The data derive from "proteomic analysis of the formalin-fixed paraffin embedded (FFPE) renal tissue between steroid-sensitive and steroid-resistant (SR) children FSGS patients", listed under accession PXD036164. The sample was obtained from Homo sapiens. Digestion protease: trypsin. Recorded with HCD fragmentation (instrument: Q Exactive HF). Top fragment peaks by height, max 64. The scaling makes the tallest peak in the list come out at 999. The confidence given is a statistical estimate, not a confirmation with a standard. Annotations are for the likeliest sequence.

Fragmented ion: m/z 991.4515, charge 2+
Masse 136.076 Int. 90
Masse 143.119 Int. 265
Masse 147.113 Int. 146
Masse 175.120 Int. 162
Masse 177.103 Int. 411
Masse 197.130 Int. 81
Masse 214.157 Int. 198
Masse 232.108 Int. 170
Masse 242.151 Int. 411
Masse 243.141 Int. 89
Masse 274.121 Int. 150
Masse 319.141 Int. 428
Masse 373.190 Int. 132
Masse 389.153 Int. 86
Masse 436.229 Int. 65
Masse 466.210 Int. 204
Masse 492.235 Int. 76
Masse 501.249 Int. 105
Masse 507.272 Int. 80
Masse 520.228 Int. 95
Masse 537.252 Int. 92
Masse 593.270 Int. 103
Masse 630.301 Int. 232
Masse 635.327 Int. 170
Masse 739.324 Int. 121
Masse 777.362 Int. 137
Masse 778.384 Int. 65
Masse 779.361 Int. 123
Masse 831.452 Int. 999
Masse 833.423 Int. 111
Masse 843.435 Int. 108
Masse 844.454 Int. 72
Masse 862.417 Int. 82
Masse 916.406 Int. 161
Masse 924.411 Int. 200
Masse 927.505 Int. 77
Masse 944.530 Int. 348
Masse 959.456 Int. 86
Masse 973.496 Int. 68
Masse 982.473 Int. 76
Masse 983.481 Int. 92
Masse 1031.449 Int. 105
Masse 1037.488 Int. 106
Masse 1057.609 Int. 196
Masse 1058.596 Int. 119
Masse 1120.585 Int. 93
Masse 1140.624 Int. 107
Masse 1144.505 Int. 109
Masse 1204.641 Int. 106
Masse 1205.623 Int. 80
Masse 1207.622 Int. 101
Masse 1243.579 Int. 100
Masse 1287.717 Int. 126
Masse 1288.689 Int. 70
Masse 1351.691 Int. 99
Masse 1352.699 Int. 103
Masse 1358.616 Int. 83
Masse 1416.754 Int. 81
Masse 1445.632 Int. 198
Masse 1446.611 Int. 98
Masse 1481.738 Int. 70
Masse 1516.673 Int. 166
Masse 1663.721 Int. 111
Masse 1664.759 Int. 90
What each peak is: 147.113 [y1], 593.270 [y5], 916.406 [y7], 1144.505 [y9], 1243.579 [y10], 1358.616 [y11], 1445.632 [y12], 1516.673 [y13], 1663.721 [y14], 319.141 [b2], 466.210 [b3], 537.252 [b4], 520.228 [b4-NH3], 177.103 [a1]
Peptide call: (+57.02)-FNFASDVLDHWADMEK (moderate, 70%)
Precursor neutral mass: 1980.888 Da